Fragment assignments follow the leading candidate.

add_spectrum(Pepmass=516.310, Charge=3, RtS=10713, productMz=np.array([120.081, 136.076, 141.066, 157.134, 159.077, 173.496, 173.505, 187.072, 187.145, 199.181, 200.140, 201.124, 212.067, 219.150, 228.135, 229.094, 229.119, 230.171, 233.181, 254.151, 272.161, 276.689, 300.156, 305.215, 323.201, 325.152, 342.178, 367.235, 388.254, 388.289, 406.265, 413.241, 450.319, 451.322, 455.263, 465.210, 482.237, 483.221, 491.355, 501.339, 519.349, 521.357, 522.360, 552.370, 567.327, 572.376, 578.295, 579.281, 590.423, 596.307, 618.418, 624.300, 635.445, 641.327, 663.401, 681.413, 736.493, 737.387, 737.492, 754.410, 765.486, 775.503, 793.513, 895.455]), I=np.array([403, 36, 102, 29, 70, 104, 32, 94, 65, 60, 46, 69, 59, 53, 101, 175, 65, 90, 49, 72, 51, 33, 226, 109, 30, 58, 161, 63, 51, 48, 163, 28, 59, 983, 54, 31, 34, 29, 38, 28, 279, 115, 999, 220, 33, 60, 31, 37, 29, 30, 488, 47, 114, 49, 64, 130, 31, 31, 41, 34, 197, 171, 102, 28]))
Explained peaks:
  451.32 y1 +K(tmtpro)
  522.36 y2 +A
  635.45 y3 +I
  736.49 y4 +T
  793.51 y5 +G
  187.07 b2 +AD
  300.16 b3 +L
  413.24 b4 +I
  641.33 b6 +NN
  754.41 b7 +L
  618.42 y3-NH3
  775.50 y5-H2O
  388.25 y5-H2O++
  624.30 b6-NH3
  737.39 b7-NH3
  895.46 b9-NH3
  159.08 a2
  272.16 a3
  200.14 IN-CO internal
  201.12 DL-CO internal
  228.14 IN internal
  229.09 NN internal
  229.12 DL internal
  342.18 INN internal
  455.26 LINN internal
  305.22 tag ion
Best match: ADLINNLGTIAK(tmtpro) - 99%
Explained intensity: 59%
Cleavages seen: 9 of 11
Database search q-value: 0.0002
Precursor neutral mass: 1545.908 Da
Order not fixed by the main ion series: A1-D2

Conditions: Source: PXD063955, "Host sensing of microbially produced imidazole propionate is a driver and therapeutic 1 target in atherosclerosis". Species sampled: Mus musculus. Digested with trypsin. Mass spectrometer: Orbitrap Fusion. Fragmentation method: HCD.